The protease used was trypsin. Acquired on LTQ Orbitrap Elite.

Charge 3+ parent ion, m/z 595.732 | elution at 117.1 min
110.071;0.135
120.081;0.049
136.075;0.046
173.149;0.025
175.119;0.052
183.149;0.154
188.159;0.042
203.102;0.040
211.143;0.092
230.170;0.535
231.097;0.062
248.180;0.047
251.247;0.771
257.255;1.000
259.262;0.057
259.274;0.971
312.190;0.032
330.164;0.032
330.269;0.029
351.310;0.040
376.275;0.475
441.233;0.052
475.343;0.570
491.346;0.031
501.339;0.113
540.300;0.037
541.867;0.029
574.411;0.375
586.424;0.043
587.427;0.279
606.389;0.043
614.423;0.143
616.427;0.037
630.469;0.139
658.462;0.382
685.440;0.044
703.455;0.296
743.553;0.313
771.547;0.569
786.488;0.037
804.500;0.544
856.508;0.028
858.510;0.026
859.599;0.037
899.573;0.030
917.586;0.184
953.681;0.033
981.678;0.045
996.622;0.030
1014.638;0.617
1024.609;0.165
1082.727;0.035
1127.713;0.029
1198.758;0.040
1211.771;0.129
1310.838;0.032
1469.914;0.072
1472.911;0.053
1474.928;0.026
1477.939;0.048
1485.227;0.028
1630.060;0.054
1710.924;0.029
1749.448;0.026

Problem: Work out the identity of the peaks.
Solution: 183.149 is internal-LP-CO; 203.102 is internal-TE-CO; 211.143 is internal-LP; 230.170 is cleaved tag; 231.097 is internal-TE; 312.190 is internal-PLT; 330.164 is internal-TEV; 376.275 is y1; 441.233 is internal-PLTE; 475.343 is y2; 491.346 is b5^2+; 540.300 is internal-PLTEV; 541.867 is b6^2+; 574.411 is y3; 587.427 is b1; 606.389 is b7^2+; 630.469 is a2; 658.462 is b2; 685.440 is y4-H2O; 703.455 is y4; 743.553 is a3; 771.547 is b3; 786.488 is y5-H2O; 804.500 is y5; 899.573 is y6-H2O; 917.586 is y6; 981.678 is b5; 996.622 is y7-H2O; 1014.638 is y7; 1082.727 is b6; 1127.713 is y8; 1198.758 is y9; 1211.771 is b7; 1310.838 is b8

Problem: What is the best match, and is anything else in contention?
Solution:
#1 (+229.16)-K(+229.16)ALPLTEVVK(+229.16), 0.99

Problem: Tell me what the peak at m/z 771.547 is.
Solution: Peak m/z 771.547 -> b3: the first 3 residues (KAL), charge 1+.

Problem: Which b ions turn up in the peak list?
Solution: b1, b2, b3, b5, b6, b7 and b8.

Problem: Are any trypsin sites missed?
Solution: Uncut after K1; total 1.

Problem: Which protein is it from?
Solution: E1 ubiquitin-activating enzyme (MGAL_10B049942, A0A8B6GA17), residues 996 to 1005.